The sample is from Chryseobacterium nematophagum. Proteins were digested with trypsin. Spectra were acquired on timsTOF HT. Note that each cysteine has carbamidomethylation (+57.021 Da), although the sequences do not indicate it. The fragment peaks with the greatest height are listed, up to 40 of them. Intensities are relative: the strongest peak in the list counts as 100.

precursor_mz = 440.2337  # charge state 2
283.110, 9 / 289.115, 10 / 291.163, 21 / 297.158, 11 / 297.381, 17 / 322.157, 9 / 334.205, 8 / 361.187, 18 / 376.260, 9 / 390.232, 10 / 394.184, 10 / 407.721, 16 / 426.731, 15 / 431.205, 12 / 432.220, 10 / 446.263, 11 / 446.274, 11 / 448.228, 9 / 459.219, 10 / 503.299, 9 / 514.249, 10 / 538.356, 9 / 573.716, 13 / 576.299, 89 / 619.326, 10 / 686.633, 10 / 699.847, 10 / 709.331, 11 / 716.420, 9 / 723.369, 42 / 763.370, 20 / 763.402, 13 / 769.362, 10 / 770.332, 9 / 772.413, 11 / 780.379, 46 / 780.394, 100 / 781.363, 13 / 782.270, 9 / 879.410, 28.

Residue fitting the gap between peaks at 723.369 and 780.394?
Gap 57.025: glycine (G), residue mass 57.021.

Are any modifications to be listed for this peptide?
Modifications to report: none.

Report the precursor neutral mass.
Mass (neutral) 878.453 Da, computed as (m/z − 1.00728) × 2.

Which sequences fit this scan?
VGFGEVSGK 99%

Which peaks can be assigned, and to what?
y3: 291.163
b4: 361.187
y4: 390.232
y6: 576.299
y7: 723.369
y8-NH3: 763.370
y8: 780.394